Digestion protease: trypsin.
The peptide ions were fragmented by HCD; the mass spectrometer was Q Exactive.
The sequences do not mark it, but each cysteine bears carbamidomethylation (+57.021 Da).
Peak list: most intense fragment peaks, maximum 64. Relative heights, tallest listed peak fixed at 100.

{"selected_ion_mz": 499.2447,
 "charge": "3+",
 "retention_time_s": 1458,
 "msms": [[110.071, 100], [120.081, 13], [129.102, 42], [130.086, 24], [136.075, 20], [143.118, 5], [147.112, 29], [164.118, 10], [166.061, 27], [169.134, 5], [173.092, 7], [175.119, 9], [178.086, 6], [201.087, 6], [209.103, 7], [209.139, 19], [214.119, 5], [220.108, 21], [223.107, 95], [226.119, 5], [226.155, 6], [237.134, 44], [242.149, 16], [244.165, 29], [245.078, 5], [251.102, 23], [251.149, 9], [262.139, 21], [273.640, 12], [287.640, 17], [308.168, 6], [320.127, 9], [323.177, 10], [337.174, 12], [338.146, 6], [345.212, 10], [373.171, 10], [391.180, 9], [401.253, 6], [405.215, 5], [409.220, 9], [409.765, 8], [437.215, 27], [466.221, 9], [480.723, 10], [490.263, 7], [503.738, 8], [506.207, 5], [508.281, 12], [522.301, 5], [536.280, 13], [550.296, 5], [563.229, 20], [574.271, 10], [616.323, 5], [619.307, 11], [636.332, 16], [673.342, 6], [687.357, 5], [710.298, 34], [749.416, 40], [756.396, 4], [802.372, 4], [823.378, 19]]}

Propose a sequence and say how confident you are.
VHAEVHLFGDEDK - 0.99

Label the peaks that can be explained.
- 110.071: immonium H
- 120.081: immonium F
- 129.102: y1-H2O
- 130.086: y1-NH3
- 147.112: y1
- 173.092: internal AE-CO
- 201.087: internal AE
- 209.103: internal HA
- 209.139: a2
- 237.134: b2
- 245.078: internal DE
- 251.149: internal HL
- 262.139: y2
- 308.168: b3
- 337.174: b6²⁺
- 338.146: internal HAE
- 373.171: y3-H2O
- 391.180: y3
- 409.220: a4
- 437.215: b4
- 466.221: y12³⁺
- 480.723: y8²⁺
- 506.207: y4
- 536.280: b5
- 563.229: y5
- 673.342: b6
- 710.298: y6
- 823.378: y7